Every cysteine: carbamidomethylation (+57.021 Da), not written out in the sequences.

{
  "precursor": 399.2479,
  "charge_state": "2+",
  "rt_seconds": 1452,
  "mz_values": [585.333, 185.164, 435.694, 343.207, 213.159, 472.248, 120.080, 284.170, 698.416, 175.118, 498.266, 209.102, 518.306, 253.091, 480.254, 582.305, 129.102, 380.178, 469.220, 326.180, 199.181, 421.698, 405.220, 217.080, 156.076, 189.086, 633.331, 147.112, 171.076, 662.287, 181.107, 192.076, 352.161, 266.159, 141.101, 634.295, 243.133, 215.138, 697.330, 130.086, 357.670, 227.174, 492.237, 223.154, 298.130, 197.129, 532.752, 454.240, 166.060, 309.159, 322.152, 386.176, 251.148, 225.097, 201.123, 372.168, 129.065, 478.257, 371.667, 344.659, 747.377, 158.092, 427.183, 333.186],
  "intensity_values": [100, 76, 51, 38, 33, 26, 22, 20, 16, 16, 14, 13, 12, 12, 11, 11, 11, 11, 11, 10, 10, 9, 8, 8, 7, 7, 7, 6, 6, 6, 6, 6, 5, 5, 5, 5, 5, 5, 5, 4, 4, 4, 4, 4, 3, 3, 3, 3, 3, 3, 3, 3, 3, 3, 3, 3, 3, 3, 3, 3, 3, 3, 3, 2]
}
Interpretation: VLLEPAR - 98%
Formula: C36H64N10O10; Calculated monoisotopic mass: 796.4807 Da; Explained intensity: 48%; Precursor neutral mass: 796.481 Da; Order not shown by the fragments: P5-A6
Peak annotations:
175.118 y1+
343.207 y3+
472.248 y4+
585.333 y5+
698.416 y6+
213.159 b2+
158.092 y1-NH3+
326.180 y3-NH3+
454.240 y4-H2O+
185.164 a2+
199.181 int. LL-CO
215.138 int. LE-CO
227.174 int. LL
243.133 int. LE

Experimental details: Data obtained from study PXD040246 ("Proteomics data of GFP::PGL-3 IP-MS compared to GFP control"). The sample analysed here came from Caenorhabditis elegans. Recorded for this sample: material: embryos; treatment: heat stress (26 °C); extract: GFP-Trap immunoprecipitation. The peptides result from digestion with trypsin. Fragment spectra were generated by HCD and measured on Orbitrap Exploris 480.